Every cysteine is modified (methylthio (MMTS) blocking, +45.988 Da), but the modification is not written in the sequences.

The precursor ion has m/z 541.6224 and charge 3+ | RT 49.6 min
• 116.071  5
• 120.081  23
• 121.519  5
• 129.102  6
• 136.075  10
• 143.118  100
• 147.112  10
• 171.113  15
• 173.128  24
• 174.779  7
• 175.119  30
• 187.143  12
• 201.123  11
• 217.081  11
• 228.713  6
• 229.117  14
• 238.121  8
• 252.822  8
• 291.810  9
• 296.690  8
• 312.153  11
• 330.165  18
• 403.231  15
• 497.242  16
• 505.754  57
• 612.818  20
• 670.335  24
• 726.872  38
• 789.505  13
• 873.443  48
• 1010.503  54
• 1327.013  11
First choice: GIIDTIHNENLLDR (99%)
PTMs: none
Explained intensity: 75%
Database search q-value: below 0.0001
Taxon: Diaphorina citri
Neutral mass: 1621.845 Da
Interpreted peaks: y1 (175.119), y3 (403.231), y7 (873.443), y8 (1010.503), y8(2+) (505.754), y10(2+) (612.818), y11(2+) (670.335), y12(2+) (726.872), b2 (171.113), y8-17(2+) (497.242), a2 (143.118), internal ID-28 (201.123), internal DT (217.081), internal ID (229.117), internal IDT-18 (312.153), internal IDT (330.165)

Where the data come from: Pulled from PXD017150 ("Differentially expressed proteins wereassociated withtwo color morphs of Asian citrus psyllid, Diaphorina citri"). The sample was sourced from Diaphorina citri. The study compares protein profiles of blue and non-blue (gray and yellow) color morphs of the Asian citrus psyllid, which differ in flight capacity and in how efficiently they transmit the Huanglongbing-associated bacterium. It also asks how infection with that bacterium changes the abundance of immunity-related proteins in each morph. The protein sample was treated with trypsin for digestion. The mass spectrometer was Q Exactive.